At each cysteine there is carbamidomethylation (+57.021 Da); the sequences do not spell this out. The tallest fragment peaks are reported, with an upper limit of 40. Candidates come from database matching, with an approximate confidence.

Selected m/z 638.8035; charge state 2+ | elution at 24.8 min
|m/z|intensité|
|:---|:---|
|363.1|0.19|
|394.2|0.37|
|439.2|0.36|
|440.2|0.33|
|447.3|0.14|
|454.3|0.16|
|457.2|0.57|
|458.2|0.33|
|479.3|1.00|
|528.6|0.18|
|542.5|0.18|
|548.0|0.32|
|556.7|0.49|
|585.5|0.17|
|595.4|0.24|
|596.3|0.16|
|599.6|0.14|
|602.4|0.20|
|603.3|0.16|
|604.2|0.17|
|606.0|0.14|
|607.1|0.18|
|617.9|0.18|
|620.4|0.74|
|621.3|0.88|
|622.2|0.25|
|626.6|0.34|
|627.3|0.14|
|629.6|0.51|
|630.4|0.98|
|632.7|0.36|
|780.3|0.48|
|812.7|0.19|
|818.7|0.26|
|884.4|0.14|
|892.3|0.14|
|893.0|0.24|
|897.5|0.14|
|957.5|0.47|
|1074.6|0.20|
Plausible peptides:
1) GYVPCGTPNKPS 65%
Neutral mass: 1275.592 Da
Matched peaks: y9^2+ 479.3, y5 542.5, precursor-H2O^2+ 629.6, y9 957.5, b10 1074.6

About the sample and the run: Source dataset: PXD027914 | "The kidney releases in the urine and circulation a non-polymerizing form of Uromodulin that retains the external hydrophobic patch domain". In terms of species, the sample is from Homo sapiens. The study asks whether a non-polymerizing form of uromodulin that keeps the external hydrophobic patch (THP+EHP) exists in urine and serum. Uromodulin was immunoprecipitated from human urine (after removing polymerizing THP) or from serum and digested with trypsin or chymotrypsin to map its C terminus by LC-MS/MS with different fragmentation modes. Experimental condition: method: Orbitrap Fusion Lumos, chymotrypsin digest, CID. Protease for the digest: chymotrypsin. Peptides were fragmented with CID. Fragment tolerance: 0.5 m/z.